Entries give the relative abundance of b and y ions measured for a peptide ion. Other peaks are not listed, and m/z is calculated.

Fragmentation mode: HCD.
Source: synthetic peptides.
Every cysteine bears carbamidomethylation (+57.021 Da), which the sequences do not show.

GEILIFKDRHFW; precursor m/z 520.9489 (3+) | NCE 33
187.071 56.0% b2
205.097 14.0% y1
300.155 24.0% b3
352.166 20.0% y2
413.239 6.0% b4
444.727 14.0% y6^2
458.761 9.0% b8^2
489.224 4.0% y3
518.262 66.0% y7^2
574.804 78.0% y8^2
605.341 1.0% b10^2
631.346 100.0% y9^2
645.326 12.0% y4
678.875 5.0% b11^2
687.888 58.0% y10^2
760.353 19.0% y5
888.448 23.0% y6
1035.516 38.0% y7
1148.600 11.0% y8

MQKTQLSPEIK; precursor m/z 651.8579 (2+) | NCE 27
147.113 22.0% y1
260.106 78.0% b2
260.197 40.0% y2
388.201 17.0% b3
486.292 48.0% y4
489.249 23.0% b4
522.308 77.0% y9^2
573.324 38.0% y5
586.338 18.0% y10^2
617.308 12.0% b5
686.408 26.0% y6
730.392 16.0% b6
814.467 26.0% y7
817.424 20.0% b7
915.515 100.0% y8
1043.609 71.0% y9
1156.603 13.0% b10
1171.668 5.0% y10

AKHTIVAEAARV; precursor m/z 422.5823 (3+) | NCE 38
118.086 3.0% y1
169.103 1.0% b3^2
200.139 9.0% b2
208.634 2.0% y4^2
219.627 3.0% b4^2
274.187 9.0% y2
276.169 3.0% b5^2
325.703 1.0% b6^2
337.198 8.0% b3
345.224 31.0% y3
416.262 100.0% y4
438.246 23.0% b4
545.304 65.0% y5
551.330 12.0% b5
616.341 95.0% y6
650.398 2.0% b6
715.410 15.0% y7
721.436 1.0% b7
828.494 1.0% y8
929.541 1.0% y9

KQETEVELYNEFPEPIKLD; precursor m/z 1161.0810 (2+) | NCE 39
247.129 5.7% y2
257.161 31.4% b2
375.224 100.0% y3
386.203 25.7% b3
487.251 11.4% b4
488.308 5.7% y4
585.361 65.7% y5
616.294 20.0% b5
682.322 2.9% b11^2
715.362 20.0% b6
811.456 25.7% y7
844.405 22.9% b7
957.489 20.0% b8
958.524 17.1% y8
1120.552 5.7% b9
1201.610 2.9% y10
1363.638 2.9% b11
1364.673 2.9% y11

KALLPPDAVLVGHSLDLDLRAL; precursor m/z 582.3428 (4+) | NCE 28
132.102 13.6% y1
200.139 1.5% b2
313.223 1.5% b3
350.721 3.0% y6^2
359.240 3.0% y3
368.224 3.0% b7^2
403.742 13.6% b8^2
426.307 33.3% b4
453.276 15.1% b9^2
472.324 22.7% y4
474.609 9.1% y13^3
509.818 4.5% b10^2
523.360 9.1% b5
576.822 9.1% y10^2
587.351 18.2% y5
605.333 28.8% y11^2
634.355 12.1% y18^3
654.867 54.5% y12^2
700.435 6.1% y6
711.409 100.0% y13^2
732.423 1.5% b21^3
733.423 1.5% y21^3
735.440 15.1% b7
756.451 4.5% b15^2
760.943 16.7% y14^2
796.462 9.1% y15^2
806.477 42.4% b8
813.964 15.1% b16^2
815.462 9.1% y7
853.975 9.1% y16^2
902.502 10.6% y17^2
905.545 21.2% b9
928.546 4.5% y8
1015.578 7.6% y9
1018.630 3.0% b10

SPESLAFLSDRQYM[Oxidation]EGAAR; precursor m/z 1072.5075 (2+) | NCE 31
175.119 93.0% y1
185.092 12.3% b2
246.156 7.0% y2
314.135 31.6% b3
374.215 100.0% y4
401.167 21.1% b4
503.257 8.8% y5
514.251 19.3% b5
549.261 68.4% y9^2
585.288 38.6% b6
650.293 7.0% y6
732.356 26.3% b7
780.367 10.5% y13^2
845.440 15.8% b8
915.944 49.1% y16^2
941.415 14.0% y8
980.465 19.3% y17^2
1047.499 36.8% b10
1097.516 40.4% y9
1203.600 12.3% b11
1331.659 24.6% b12
1494.722 12.3% b13
1641.758 8.8% b14
1969.896 7.0% b18

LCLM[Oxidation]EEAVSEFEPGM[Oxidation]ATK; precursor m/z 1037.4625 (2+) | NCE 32
147.113 3.0% y1
248.160 5.0% y2
274.122 32.0% b2
319.198 7.0% y3
387.206 16.0% b3
466.233 3.0% y4
523.254 3.0% y5
534.241 9.0% b4
620.307 100.0% y6
663.284 5.0% b5
749.350 10.0% y7
792.327 5.0% b6
863.364 6.0% b7
896.418 10.0% y8
962.432 5.0% b8
1025.461 6.0% y9
1112.493 35.0% y10
1211.561 15.0% y11
1282.598 15.0% y12
1411.641 8.0% y13
1540.684 6.0% y14
1687.719 2.0% y15
1800.803 2.0% y16